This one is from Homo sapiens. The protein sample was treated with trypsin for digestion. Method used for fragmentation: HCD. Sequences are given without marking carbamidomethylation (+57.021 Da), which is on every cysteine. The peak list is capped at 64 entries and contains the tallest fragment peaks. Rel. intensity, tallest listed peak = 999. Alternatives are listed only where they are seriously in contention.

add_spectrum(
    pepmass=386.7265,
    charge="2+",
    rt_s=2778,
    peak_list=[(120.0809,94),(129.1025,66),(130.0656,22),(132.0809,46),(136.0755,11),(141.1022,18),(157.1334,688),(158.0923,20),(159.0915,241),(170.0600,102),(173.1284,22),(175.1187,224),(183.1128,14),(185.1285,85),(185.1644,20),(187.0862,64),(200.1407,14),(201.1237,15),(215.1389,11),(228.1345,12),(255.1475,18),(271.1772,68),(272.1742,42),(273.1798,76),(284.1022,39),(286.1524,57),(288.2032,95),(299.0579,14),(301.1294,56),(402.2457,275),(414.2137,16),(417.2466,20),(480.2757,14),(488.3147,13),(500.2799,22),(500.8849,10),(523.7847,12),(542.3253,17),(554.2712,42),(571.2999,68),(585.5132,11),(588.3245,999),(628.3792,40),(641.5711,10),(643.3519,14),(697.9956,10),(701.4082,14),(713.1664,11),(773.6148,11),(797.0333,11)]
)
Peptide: ALWNLR
Est. probability: 99%
Could also be: none found
Modifications: none
Backbone bonds with an ion: 5 of 5
Protein: ER degradation-enhancing alpha-mannosidase-like protein 1 (EDEM1, Q92611)
Species: Homo sapiens
Precursor neutral mass: 771.438 Da
Order not shown by the fragments: none
Peak identities: 157.1334 [a2]; 158.0923 [y1-NH3]; 159.0915 [immonium W]; 175.1187 [y1]; 185.1285 [b2]; 200.1407 [int(NL-CO)]; 228.1345 [int(NL)]; 271.1772 [y2-NH3]; 286.1524 [y4-NH3^2]; 288.2032 [y2]; 301.1294 [int(WN)]; 402.2457 [y3]; 414.2137 [int(LWN)]; 571.2999 [y4-NH3]; 588.3245 [y4]; 701.4082 [y5]